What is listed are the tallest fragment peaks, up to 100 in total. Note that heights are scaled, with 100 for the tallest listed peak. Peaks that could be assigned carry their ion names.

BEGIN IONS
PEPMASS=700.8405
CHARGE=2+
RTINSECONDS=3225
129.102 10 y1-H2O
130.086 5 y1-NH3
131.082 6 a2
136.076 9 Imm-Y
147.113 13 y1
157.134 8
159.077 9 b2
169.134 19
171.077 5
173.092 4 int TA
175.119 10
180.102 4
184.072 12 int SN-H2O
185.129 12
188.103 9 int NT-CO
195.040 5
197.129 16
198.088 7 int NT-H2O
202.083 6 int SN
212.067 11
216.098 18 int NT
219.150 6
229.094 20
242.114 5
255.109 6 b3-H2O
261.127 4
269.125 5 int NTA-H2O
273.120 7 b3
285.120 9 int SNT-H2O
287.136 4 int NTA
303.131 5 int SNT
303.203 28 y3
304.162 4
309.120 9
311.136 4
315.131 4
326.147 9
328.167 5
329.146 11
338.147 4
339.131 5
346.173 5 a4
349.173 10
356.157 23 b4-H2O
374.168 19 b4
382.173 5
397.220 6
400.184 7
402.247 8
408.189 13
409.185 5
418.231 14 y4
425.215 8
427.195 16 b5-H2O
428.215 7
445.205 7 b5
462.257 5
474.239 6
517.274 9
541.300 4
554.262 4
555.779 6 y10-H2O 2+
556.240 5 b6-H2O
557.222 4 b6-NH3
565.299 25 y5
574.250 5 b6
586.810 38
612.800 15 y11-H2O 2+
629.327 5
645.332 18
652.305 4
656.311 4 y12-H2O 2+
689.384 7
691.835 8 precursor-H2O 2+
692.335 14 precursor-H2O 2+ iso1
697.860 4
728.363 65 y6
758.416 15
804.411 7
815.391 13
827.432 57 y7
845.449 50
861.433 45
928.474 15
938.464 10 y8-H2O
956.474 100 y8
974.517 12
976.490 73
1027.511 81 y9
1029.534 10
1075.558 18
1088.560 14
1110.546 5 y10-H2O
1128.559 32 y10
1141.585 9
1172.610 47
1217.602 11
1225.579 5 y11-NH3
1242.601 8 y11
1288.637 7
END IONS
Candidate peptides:
- ASNTAEVYFDGVK (0.99)
PTMs: none; Molecular formula: C62H93N15O22; Share of listed intensity explained: 50%; Cleavages seen: 10 of 12; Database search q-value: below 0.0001; Protein match: Very long-chain specific acyl-CoA dehydrogenase, mitochondrial (Acadvl, G3GYA2); Residues: 301-313; Residues whose order the peaks leave open: A1-S2, G11-V12
Likely also present: NNPVMSLQDQVR, 2+, precursor 700.85. Ions: y1 175.119, b2 229.094, b3 326.147, y3 402.247, b4 425.215, y4 517.274, y5 645.332, y6 758.416, y7 845.449, y8 976.490, y9 1075.558, y10 1172.610

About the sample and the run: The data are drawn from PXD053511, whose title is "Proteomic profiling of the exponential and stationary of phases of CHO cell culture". Source species: Cricetulus griseus. Proteolytic enzyme: trypsin. Fragmentation was carried out by HCD, with Orbitrap Eclipse as the instrument.